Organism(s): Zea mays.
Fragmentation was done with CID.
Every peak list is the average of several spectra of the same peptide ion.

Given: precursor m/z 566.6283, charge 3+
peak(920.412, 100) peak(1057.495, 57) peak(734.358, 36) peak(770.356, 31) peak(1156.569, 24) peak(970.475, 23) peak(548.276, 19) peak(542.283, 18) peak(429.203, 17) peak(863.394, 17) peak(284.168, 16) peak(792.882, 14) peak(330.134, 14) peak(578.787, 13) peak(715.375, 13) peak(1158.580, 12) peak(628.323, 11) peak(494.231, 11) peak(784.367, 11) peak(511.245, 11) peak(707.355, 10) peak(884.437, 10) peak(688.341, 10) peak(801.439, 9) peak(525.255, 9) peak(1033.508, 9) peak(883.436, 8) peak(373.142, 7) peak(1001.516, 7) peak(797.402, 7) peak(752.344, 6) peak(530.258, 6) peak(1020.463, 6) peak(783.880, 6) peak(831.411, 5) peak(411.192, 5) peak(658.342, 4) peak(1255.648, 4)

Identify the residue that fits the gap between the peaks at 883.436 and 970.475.
The interval measures 87.039 and matches serine (S), residue mass 87.032.

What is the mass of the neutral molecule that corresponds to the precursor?
Applying (m/z − 1.00728) × 3 yields 1696.863 Da.

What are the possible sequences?
IGNSAVVSSIEEEVHK (0.99)

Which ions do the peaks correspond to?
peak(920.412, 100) [unknown] peak(1057.495, 57) [y9] peak(734.358, 36) [unknown] peak(770.356, 31) [y6] peak(1156.569, 24) [y10] peak(970.475, 23) [y8] peak(548.276, 19) [unknown] peak(542.283, 18) [b6] peak(429.203, 17) [unknown] peak(863.394, 17) [unknown] peak(284.168, 16) [y2] peak(792.882, 14) [y15(2+)] peak(330.134, 14) [int. GNSA] peak(578.787, 13) [y10(2+)] peak(715.375, 13) [unknown] peak(1158.580, 12) [unknown] peak(628.323, 11) [y11(2+)] peak(494.231, 11) [unknown] peak(784.367, 11) [y15-NH3(2+)] peak(511.245, 11) [unknown] peak(707.355, 10) [y13(2+)] peak(884.437, 10) [unknown] peak(688.341, 10) [unknown] peak(801.439, 9) [unknown] peak(525.255, 9) [b6-NH3] peak(1033.508, 9) [unknown] peak(883.436, 8) [y7] peak(373.142, 7) [unknown] peak(1001.516, 7) [unknown] peak(797.402, 7) [b9-H2O] peak(752.344, 6) [y6-H2O] peak(530.258, 6) [unknown] peak(1020.463, 6) [unknown] peak(783.880, 6) [y15-H2O(2+)] peak(831.411, 5) [unknown] peak(411.192, 5) [unknown] peak(658.342, 4) [unknown] peak(1255.648, 4) [y11]

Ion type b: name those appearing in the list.
b6.